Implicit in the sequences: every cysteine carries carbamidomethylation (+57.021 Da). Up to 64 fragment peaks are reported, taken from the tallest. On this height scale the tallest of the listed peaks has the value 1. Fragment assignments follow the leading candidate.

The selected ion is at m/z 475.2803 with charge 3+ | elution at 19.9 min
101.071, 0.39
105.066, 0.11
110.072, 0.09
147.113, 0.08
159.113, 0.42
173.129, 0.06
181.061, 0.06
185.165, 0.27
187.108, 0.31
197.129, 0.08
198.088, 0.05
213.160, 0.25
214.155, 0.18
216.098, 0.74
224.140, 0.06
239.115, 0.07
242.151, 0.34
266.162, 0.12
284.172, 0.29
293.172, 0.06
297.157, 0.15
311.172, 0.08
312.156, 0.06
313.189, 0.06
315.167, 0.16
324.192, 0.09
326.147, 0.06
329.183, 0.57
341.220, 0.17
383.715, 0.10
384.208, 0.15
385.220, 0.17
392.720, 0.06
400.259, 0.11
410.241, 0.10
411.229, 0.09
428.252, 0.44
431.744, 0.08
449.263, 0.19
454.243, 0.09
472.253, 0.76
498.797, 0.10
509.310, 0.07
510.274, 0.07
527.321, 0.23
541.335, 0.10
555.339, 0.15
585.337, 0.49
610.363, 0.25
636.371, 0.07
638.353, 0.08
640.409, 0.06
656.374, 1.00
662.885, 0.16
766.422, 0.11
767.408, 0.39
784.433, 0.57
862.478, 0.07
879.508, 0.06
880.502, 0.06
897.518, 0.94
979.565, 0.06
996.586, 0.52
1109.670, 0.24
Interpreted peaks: y1 147.113 | y2 284.172 | y3 385.220 | y4 472.253 | y5 585.337 | y5++ 293.172 | y6 656.374 | y7 784.433 | y7++ 392.720 | y8 897.518 | y8++ 449.263 | y9 996.586 | y9++ 498.797 | y10 1109.670 | y10++ 555.339 | y12++ 662.885 | b2 187.108 | b3 315.167 | b4 428.252 | b5 527.321 | b6 640.409 | y2-H2O 266.162 | y4-H2O 454.243 | y7-H2O 766.422 | y7-NH3 767.408 | y7-H2O++ 383.715 | y7-NH3++ 384.208 | y8-H2O 879.508 | y9-NH3 979.565 | y11-H2O++ 610.363 | b3-H2O 297.157 | b4-H2O 410.241 | b4-NH3 411.229 | b5-H2O 509.310 | a2 159.113 | a4 400.259 | int LV-CO 185.165 | int SQ-H2O 198.088 | int LV 213.160 | int QL-CO 214.155 | int SQ 216.098 | int TH 239.115 | int QL 242.151 | int SQL-H2O 311.172 | int LQA 313.189 | int STH 326.147 | int SQL 329.183 | int QLV 341.220 | imm(Q) 101.071 | imm(H) 110.072
Assignment: VSQLVLQAISTHK
Certainty: very strong, 99%
Runners-up: nothing close
Calculated monoisotopic mass: 1422.8195 Da
Bonds covered: 12 of 12
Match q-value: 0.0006
Protein match: Testis-specific H1 histone (H1-7, Q75WM6)
Protein's organism: Homo sapiens
Neutral mass: 1422.819 Da

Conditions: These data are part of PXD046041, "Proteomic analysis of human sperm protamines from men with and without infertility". Material from Homo sapiens was analysed. Conditions of this sample: material: sperm; extract: acid-extracted protamines, gel bands of protamine 1 and 2. Cleavage enzyme: trypsin. Run on Orbitrap Fusion Lumos.